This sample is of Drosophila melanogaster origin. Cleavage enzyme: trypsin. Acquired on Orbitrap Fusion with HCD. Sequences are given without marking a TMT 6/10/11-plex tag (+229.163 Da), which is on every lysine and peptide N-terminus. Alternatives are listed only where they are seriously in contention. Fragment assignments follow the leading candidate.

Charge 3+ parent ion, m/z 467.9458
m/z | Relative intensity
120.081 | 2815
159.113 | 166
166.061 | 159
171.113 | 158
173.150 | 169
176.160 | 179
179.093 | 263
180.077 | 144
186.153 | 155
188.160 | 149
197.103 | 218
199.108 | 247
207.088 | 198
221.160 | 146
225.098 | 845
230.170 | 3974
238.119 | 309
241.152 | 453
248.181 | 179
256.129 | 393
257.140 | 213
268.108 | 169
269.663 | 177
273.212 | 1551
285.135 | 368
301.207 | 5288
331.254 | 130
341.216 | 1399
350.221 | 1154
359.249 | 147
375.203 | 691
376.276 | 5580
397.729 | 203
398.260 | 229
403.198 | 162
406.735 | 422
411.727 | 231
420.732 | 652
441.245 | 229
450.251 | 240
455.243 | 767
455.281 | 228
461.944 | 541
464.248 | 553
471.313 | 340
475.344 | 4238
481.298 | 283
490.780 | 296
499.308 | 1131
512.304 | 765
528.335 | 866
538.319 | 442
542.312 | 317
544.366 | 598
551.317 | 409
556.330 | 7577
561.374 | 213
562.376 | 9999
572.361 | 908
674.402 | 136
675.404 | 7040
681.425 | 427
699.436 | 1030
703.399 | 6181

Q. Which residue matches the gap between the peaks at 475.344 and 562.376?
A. Subtraction gives 87.032, which matches the residue mass of serine (S) (87.032).

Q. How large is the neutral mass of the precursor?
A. Take the m/z, subtract 1.00728, multiply what remains by 3, and you get 1400.816 Da.

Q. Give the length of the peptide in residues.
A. It has 9 residues.

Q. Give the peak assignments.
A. F immonium at 120.081 | int(PT-CO) at 171.113 | int(HS-CO) at 197.103 | int(PT) at 199.108 | int(HS-H2O) at 207.088 | int(HS) at 225.098 | tag ion at 230.170 | int(PTG-H2O) at 238.119 | int(PTG) at 256.129 | int(FH-CO) at 257.140 | a1 at 273.212 | int(FH) at 285.135 | b1 at 301.207 | y4-H2O^2+ at 341.216 | y4^2+ at 350.221 | y1-NH3 at 359.249 | y1 at 376.276 | b2 at 398.260 | int(PTGF) at 403.198 | b6-H2O^2+ at 411.727 | b6^2+ at 420.732 | b7-H2O^2+ at 455.243 | precursor-H2O^3+ at 461.944 | b7^2+ at 464.248 | a3 at 471.313 | y2 at 475.344 | b3-H2O at 481.298 | b3 at 499.308 | a4 at 528.335 | b4-H2O at 538.319 | y8-H2O^2+ at 542.312 | y3-H2O at 544.366 | y8^2+ at 551.317 | b4 at 556.330 | y3 at 562.376 | a5 at 675.404 | y4-H2O at 681.425 | y4 at 699.436 | b5 at 703.399

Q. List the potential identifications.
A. APTGFHSVK
Reliability: 99%
Competing matches: none close

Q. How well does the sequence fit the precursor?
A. Calc. m/z 467.9467, error -1.9 ppm.

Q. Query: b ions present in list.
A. b1, b2, b3, b4, b5, b6 and b7.

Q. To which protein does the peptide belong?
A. RE01730p (Swim, Q7JWQ7), residues 362 to 370.

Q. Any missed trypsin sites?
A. Missed sites: 0.